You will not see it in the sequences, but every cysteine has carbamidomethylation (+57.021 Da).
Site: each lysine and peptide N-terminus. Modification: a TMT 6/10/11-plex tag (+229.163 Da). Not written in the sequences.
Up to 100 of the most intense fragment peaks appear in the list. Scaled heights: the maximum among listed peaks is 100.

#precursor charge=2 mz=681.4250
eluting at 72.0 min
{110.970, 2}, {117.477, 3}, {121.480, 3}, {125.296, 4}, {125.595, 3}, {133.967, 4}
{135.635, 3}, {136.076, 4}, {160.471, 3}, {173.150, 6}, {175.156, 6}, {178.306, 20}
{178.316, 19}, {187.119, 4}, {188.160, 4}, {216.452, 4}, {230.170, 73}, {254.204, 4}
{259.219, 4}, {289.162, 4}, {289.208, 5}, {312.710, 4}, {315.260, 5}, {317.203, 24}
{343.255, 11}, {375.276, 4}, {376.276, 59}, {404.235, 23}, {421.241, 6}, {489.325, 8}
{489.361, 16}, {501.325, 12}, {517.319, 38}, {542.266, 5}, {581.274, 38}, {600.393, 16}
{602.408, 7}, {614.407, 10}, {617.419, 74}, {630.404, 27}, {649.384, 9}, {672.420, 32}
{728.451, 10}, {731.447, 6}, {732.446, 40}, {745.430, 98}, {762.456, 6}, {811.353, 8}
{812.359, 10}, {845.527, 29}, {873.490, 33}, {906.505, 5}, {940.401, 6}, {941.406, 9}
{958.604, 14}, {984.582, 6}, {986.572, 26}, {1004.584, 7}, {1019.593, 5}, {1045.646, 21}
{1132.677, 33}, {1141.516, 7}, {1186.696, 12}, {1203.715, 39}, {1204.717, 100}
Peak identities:
230.170	whole tag
289.208	a1
317.203	b1
376.276	y1
404.235	b2
489.325	a3
489.361	y2
517.319	b3
600.393	y3-17
602.408	a4
617.419	y3
630.404	b4
672.420	precursor-18^2
732.446	y4
745.430	b5
845.527	y5
873.490	b6
986.572	b7
1045.646	y7
Putative peptide: SSLLDQIK
Match probability: 99%
Could also be: none
Modified residues: only the fixed ones; Elemental formula: C55[13C]8H110N12[15N]2O18; Bond coverage: 7 of 7; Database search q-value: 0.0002; Neutral mass: 1360.835 Da; Order not fixed by the main ion series: none

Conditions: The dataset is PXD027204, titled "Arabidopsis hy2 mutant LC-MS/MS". Sample origin: Arabidopsis thaliana. Sample details: strain: Col-4; material: seedlings; genotype: wild type; medium: half-strength Murashige and Skoog, 1% sucrose, agar; fraction: 5. The proteins had been digested by trypsin. How were the spectra acquired? On Orbitrap Fusion Lumos, using HCD.